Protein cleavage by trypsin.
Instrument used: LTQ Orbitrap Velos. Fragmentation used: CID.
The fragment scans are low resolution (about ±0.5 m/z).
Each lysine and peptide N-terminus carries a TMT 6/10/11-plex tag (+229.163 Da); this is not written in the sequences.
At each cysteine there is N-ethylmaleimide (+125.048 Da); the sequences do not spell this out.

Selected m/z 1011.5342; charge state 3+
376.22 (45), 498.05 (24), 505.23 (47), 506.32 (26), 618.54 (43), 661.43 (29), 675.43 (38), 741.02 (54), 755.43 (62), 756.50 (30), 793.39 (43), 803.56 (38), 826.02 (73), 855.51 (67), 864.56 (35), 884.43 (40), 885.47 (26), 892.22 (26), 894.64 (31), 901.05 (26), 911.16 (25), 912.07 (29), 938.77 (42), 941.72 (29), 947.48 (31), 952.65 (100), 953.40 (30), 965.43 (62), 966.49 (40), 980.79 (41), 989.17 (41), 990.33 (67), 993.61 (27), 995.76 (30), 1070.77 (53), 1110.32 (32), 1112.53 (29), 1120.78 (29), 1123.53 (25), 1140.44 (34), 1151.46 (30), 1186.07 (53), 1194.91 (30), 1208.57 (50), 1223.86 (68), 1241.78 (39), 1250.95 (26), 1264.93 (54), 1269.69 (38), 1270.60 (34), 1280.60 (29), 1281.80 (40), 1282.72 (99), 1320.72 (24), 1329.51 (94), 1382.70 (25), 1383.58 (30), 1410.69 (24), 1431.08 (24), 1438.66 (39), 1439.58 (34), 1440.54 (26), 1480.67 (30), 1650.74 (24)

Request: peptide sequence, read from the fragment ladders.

In neutral form, the 3+ precursor at m/z 1011.5342 has a mass of 3031.581 Da.

y series, read from the C-terminus, beginning at water plus a proton (19.018):
y1 376.22: +357.20 = K(+229.16)
y2 505.23: +129.01 = E
y3 618.54: +113.31 = L/I
y4 755.43: +136.89 = H
y5 884.43: +129.00 = E
y7 1140.44: +256.01 = a gap consistent with Q + Q
y8 1269.69: +129.25 = E
y9 1382.70: +113.01 = L/I
Subtracting the last y ion from MH+: 1649.89 = a gap, left open

With a proton (1.007) as the starting point, the b ladder from the N-terminus reads:
b ion 793.39: +792.38 = a gap, left open
b ion 864.56: +71.17 = A
b ion 965.43: +100.87 = T
b ion 1151.46: +186.03 = W
b ion 1280.60: +129.14 = E
b ion 1650.74: +370.14 = a gap, left open

The steps fix {792.38}ATWE{370.14}LE{256.01}EHLEK, where a mass stands for residues that they leave open. Leu and Ile weigh the same, so both are written L.

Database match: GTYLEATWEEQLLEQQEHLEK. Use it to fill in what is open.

[TMT6plex]-GTYLE accounts for the 792.38 gap (calc. 792.422).
EQL accounts for the 370.14 gap (calc. 370.185).
QQ accounts for the 256.01 gap (calc. 256.117).
Calculated mass 3031.554 Da; observed 3031.581 Da.

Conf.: very strong, 99%
Fragment matches:
m/z 376.22: y1
m/z 505.23: y2
m/z 618.54: y3
m/z 755.43: y4
m/z 756.50: y4 isotope
m/z 793.39: b5
m/z 826.02: b12++
m/z 864.56: b6
m/z 884.43: y5
m/z 885.47: y5 isotope
m/z 941.72: y13++
m/z 965.43: b7
m/z 966.49: b7 isotope
m/z 1120.78: y16++
m/z 1123.53: y7-NH3 or a8
m/z 1140.44: y7
m/z 1151.46: b8
m/z 1208.57: b18++
m/z 1241.78: y18++
m/z 1264.93: b19++
m/z 1269.69: y8
m/z 1270.60: y8 isotope
m/z 1280.60: b9
m/z 1329.51: b20++
m/z 1382.70: y9
m/z 1650.74: b12